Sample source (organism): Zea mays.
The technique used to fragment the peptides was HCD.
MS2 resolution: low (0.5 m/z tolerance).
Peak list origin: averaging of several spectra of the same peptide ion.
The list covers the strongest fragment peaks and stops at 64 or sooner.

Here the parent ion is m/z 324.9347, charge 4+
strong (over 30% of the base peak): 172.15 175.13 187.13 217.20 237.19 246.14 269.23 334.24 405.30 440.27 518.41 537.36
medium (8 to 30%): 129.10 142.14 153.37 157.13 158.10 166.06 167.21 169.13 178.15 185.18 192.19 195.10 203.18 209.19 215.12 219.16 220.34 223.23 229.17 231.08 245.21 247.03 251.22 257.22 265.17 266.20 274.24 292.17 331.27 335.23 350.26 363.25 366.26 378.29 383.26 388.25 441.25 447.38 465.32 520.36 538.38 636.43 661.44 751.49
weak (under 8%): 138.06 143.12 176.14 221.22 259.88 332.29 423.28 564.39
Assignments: 175.13 [y1 +R], 246.14 [y2 +A], 383.26 [y3 +H], 192.19 [y3++], 440.27 [y4 +G], 537.36 [y5 +P], 269.23 [y5++], 636.43 [y6 +V], 751.49 [y7 +D], 334.24 [b3 +PVH], 447.38 [b4 +I], 661.44 [b6 +VD], 331.27 [b6++], 157.13 [y1-H2O], 158.10 [y1-NH3], 229.17 [y2-NH3], 366.26 [y3-NH3], 423.28 [y4-NH3], 169.13 [a2], 441.25 [y4 isotope], 538.38 [y5 isotope]
Hits:
#1 PVHIVDVPGHAR - near certain
Theoretical neutral mass: 1295.7099 Da | Bond coverage: 9 of 11